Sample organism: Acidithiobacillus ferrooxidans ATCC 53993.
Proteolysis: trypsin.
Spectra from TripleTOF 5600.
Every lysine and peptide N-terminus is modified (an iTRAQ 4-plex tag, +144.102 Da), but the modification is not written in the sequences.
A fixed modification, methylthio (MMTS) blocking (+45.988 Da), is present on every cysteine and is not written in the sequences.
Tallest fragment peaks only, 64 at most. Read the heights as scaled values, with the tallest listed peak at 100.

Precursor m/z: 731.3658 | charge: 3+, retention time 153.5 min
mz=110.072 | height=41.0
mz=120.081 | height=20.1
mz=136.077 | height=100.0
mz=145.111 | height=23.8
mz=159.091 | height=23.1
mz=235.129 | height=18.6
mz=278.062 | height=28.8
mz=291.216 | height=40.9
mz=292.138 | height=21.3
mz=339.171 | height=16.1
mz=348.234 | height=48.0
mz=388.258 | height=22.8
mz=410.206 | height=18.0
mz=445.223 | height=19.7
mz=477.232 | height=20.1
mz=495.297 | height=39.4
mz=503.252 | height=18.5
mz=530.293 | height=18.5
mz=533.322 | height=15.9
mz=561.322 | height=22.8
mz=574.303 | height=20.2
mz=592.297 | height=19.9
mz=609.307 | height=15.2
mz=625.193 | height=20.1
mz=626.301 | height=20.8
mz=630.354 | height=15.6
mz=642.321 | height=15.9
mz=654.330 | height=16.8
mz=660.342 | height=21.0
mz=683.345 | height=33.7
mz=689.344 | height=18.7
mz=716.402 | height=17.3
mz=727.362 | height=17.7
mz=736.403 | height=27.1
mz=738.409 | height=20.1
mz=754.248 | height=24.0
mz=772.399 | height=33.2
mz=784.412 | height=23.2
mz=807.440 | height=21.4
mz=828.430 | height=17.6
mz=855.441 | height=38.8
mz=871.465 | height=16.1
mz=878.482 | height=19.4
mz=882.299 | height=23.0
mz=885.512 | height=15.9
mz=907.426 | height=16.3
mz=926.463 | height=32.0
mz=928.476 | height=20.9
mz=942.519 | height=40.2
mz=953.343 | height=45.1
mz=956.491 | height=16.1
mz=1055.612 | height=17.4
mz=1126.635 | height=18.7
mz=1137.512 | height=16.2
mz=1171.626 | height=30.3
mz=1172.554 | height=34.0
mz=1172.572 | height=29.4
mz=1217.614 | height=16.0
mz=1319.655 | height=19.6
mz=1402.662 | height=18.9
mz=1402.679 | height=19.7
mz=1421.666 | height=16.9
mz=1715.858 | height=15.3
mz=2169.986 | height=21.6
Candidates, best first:
1) ECSDEQALAIGIIENIQR (confidence 0.90)
Elemental formula: C88[13C]3H154N25[15N]O32S2
Matched intensity: 14%
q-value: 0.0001
Observed mass: 2191.076 Da
Order not fixed by the main ion series: E1-E5, I12-E14, N15-R18
Annotated peaks: 530.29 -> y4; 642.32 -> y5-NH3; 754.25 -> b5; 882.30 -> b6; 885.51 -> y7; 942.52 -> y8; 953.34 -> b7; 1055.61 -> y9; 1126.64 -> y10